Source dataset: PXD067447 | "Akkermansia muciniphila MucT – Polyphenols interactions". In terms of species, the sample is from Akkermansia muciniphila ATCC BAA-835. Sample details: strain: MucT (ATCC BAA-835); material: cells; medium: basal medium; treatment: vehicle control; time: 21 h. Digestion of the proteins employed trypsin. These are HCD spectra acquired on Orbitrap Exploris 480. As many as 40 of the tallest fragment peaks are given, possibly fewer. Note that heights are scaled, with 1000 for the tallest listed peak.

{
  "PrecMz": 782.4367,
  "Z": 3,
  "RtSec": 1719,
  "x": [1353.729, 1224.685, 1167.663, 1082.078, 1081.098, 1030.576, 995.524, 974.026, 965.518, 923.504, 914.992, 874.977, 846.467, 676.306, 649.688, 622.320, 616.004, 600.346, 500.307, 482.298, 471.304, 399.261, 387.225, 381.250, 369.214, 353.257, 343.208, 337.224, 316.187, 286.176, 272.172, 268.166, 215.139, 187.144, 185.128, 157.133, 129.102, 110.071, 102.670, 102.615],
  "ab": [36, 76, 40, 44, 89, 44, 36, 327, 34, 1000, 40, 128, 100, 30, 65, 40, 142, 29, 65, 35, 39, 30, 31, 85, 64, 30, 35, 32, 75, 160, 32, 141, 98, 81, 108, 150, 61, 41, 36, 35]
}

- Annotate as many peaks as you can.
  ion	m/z
y2	272.172
y3	343.208
y4	471.304
y5	600.346
y10	1167.663
y11	1224.685
y12	1353.729
y15²⁺	846.467
y16²⁺	874.977
y17²⁺	923.504
y18²⁺	974.026
y19²⁺	1030.576
y20²⁺	1081.098
b2	185.128
b3	286.176
b4	399.261
b5	500.307
y17-NH3²⁺	914.992
y18-NH3²⁺	965.518
b3-H2O	268.166
b4-H2O	381.250
b5-H2O	482.298
a2	157.133
int. IT-CO	187.144
int. IT	215.139
int. TIT	316.187
int. ITPG	369.214
int. PGPIQE	622.320

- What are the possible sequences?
  AITITPGPIQEGPWGKVEKAPR
Reliability: near certain